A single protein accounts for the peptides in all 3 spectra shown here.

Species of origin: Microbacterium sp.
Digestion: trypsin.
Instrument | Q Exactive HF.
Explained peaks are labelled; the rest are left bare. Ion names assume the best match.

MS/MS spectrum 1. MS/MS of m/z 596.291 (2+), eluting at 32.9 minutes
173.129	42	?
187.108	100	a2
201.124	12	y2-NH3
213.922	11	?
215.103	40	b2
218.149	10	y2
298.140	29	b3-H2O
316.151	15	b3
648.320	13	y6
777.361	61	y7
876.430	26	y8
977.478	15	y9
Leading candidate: DVTVEATEEAK (99%)

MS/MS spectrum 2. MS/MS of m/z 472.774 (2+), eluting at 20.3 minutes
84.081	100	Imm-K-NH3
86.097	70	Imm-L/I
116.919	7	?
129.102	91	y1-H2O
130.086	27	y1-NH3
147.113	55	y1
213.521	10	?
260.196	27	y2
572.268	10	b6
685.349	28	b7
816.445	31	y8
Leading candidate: KGADEAILK (99%)

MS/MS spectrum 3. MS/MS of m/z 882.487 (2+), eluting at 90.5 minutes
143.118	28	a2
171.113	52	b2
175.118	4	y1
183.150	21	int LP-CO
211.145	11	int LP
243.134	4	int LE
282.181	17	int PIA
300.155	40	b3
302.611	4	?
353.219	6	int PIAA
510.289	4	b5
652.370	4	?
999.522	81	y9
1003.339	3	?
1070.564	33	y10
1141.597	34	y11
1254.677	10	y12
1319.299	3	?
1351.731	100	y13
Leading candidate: GLELPIAAPNSQGELVR (99%)

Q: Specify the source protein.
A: DNA-directed RNA polymerase subunit beta' (rpoC, A0AAJ5VCT3, Microbacterium maritypicum).

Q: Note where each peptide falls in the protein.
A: KGADEAILK (210-218), GLELPIAAPNSQGELVR (879-895), DVTVEATEEAK (1242-1252).

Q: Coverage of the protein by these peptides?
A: 37 of the 1291 residues, or 3%.